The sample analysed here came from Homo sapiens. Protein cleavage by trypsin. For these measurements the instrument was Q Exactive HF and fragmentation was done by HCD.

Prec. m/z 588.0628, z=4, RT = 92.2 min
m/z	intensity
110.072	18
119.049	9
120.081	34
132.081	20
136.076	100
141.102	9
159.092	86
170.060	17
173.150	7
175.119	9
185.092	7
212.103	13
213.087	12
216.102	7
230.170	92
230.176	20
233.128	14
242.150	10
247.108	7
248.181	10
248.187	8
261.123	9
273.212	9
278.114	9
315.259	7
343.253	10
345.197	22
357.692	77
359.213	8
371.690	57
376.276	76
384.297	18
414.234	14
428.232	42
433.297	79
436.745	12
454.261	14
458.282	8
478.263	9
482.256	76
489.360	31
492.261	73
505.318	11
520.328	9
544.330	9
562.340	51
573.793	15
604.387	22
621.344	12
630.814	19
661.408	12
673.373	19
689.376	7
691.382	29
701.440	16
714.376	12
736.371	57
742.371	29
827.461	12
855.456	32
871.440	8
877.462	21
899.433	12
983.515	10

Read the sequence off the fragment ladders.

Precursor at m/z 588.0628 and 4+, hence neutral mass 2348.222 Da.

y ions in order from the C-terminus, measured from water plus a proton (19.018):
y1 376.276: +357.258 = K(+229.16)
y2 433.297: +57.021 = G
y3 562.340: +129.043 = E
y4 691.382: +129.042 = E
y5 877.462: +186.080 = W
Remaining mass between the last y ion and MH+: 1471.77 = a gap of unknown composition

b series read N-terminus first; origin at a proton (1.007):
b1 345.197: +344.190 = D with the terminal +229.16
b2 482.256: +137.059 = H
b4 742.371: +260.115 = a gap that may be L/I + M(+15.99), or P + Y (this step gives no order)
b5 855.456: +113.085 = L/I
b6 983.515: +128.059 = Q

Between the cleavages of b 983.515 and y 877.462, by the precursor mass: 489.26 = a gap of unknown composition

That gives [TMT6plex]-DH<260.115>LQ<489.26>WEEGK[TMT6plex]; these steps do not settle the rest. I and L are not distinguished.

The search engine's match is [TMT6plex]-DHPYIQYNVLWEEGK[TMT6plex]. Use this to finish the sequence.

- PY: calculated 260.116, observed 260.115
- YNVL: calculated 489.259, observed 489.26
The whole peptide comes to 2348.221 Da, against 2348.222 measured.

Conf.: 0.99
Assignments: 110.072 [imm(H)], 136.076 [imm(Y)], 159.092 [imm(W)], 230.170 [whole tag], 233.128 [int. PY-CO], 242.150 [int. IQ], 261.123 [int. PY], 278.114 [int. YN], 345.197 [b1], 371.690 [b4++], 376.276 [y1], 428.232 [b5++], 433.297 [y2], 454.261 [a2], 482.256 [b2], 492.261 [b6++], 544.330 [y3-H2O], 562.340 [y3], 573.793 [b7++], 630.814 [b8++], 673.373 [y4-H2O], 691.382 [y4], 714.376 [a4], 742.371 [b4], 827.461 [a5], 855.456 [b5], 877.462 [y5], 983.515 [b6]